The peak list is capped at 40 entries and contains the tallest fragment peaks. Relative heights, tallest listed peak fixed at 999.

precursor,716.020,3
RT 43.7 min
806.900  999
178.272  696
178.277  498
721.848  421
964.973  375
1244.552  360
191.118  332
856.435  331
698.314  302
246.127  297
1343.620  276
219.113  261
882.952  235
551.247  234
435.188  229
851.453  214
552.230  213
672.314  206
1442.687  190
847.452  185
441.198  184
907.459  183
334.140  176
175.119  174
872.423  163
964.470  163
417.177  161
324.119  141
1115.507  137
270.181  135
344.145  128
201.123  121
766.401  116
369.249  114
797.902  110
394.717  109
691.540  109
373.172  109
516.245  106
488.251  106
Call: FADTVGIVVEQDRPGGENDK, fairly confident
Modifications: none | Molecular formula: C91H144N26O34 | Explained intensity: 56% | Backbone bonds with an ion: 9 of 19 | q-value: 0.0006 | Organism: Saccharomyces cerevisiae | Residues the ladder does not order: F1-A2, G6-I7, Q11-D12, R13-K20
Ions assigned: y8 (872.423); y10 (1115.507); y11 (1244.552); y12 (1343.620); y12 2+ (672.314); y13 (1442.687); y13 2+ (721.848); y15 2+ (806.900); y16 2+ (856.435); y18 2+ (964.470); b2 (219.113); b3 (334.140); b4 (435.188); y7-H2O (698.314); y15-H2O 2+ (797.902); b4-H2O (417.177); b5-H2O (516.245); a2 (191.118); internal TV (201.123); internal VGI (270.181); internal VGIV (369.249); internal DTVG (373.172)

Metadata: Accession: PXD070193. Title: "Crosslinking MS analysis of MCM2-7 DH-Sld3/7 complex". Sample origin: Saccharomyces cerevisiae. Conditions of this sample: run type: fraction series; material: purified MCM2-7 double hexamer-Sld3/Sld7 protein complex; treatment: BS3 crosslinking; dose: 5 mM BS3; extract: tryptic peptides, size exclusion enriched crosslinked peptides; fraction: SEC fraction 9. Peptides were generated by digestion with trypsin. What were the spectra measured on? Orbitrap Fusion Lumos.